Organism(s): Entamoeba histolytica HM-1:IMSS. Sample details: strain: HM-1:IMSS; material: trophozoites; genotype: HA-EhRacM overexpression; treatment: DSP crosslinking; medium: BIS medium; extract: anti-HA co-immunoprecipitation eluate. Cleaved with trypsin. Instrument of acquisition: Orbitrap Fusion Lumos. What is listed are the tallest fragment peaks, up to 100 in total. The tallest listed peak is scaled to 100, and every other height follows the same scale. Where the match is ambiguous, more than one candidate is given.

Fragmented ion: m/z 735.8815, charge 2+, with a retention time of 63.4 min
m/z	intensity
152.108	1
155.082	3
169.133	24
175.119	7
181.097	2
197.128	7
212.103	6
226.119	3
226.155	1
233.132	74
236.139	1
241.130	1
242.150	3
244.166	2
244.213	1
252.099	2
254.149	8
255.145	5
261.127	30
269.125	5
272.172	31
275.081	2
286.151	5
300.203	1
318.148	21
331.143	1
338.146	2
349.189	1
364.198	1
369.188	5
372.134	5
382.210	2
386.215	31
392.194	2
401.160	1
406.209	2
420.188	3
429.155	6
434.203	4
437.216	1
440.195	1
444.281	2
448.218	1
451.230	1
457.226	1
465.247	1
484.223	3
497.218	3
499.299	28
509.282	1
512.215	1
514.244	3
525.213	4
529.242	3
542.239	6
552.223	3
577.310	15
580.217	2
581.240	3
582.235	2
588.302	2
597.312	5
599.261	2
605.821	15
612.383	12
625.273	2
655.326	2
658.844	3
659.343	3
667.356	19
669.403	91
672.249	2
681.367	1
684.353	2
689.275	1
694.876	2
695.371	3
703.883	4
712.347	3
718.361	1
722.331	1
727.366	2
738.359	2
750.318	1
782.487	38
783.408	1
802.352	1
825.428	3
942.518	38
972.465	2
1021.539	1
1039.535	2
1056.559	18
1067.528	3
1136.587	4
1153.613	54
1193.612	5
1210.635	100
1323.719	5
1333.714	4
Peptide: M[Oxidation]IGPNC[Carbamidomethyl]LGIINPR (0.99)
Modified residues: oxidation on M1 and carbamidomethylation on C6 | Chemical formula: C62H107N19O18S2 | Monoisotopic mass: 1469.7483 Da | Backbone bonds with an ion: 12 of 12 | Taxon: Entamoeba histolytica
Annotated peaks:
- 175.119: y1
- 272.172: y2
- 386.215: y3
- 499.299: y4
- 612.383: y5
- 669.403: y6
- 782.487: y7
- 942.518: y8
- 1056.559: y9
- 1153.613: y10
- 577.310: y10 2+
- 1210.635: y11
- 605.821: y11 2+
- 1323.719: y12
- 261.127: b2
- 318.148: b3
- 529.242: b5
- 689.275: b6
- 802.352: b7
- 972.465: b9
- 255.145: y2-NH3
- 369.188: y3-NH3
- 1039.535: y9-NH3
- 1136.587: y10-NH3
- 1193.612: y11-NH3
- 597.312: y11-NH3 2+
- 197.128: b2-CH4SO
- 254.149: b3-CH4SO
- 465.247: b5-CH4SO
- 512.215: b5-NH3
- 625.273: b6-CH4SO
- 672.249: b6-NH3
- 738.359: b7-CH4SO
- 1067.528: b10-H2O
- 233.132: a2
- 703.883: p-CH4SO 2+
- 727.366: p-NH3 2+
- 155.082: int GP
- 212.103: int PN
- 269.125: int GPN
- 275.081: int NC[Carbamidomethyl]
- 331.143: int C[Carbamidomethyl]LG
- 372.134: int PNC[Carbamidomethyl]
- 382.210: int IGPN
- 429.155: int GPNC[Carbamidomethyl]
- 542.239: int PNC[Carbamidomethyl]LG
- 655.326: int PNC[Carbamidomethyl]LGI